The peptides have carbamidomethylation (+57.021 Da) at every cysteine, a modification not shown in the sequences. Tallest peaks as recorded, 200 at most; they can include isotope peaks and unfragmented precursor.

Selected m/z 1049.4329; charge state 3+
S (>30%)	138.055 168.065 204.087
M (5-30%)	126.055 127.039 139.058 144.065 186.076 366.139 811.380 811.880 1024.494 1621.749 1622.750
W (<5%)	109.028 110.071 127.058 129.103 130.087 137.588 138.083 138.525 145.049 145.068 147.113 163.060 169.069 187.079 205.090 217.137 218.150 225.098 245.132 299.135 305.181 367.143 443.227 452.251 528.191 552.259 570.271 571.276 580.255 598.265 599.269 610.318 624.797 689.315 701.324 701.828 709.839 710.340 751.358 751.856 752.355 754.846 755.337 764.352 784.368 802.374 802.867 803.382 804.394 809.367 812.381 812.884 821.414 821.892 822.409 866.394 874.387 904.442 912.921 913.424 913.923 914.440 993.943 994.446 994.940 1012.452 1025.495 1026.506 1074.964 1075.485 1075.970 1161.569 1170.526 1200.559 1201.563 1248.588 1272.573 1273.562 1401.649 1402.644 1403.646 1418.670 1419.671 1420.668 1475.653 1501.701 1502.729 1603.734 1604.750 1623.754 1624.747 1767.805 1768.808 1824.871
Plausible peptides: no confident match
Measured neutral mass: 3145.277 Da

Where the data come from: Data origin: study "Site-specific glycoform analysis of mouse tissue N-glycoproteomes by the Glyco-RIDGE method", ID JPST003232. Organism of origin: Mus musculus. Sample conditions: material: spleen. Enzyme used for proteolysis: trypsin. Analysis was carried out on LTQ Orbitrap Velos.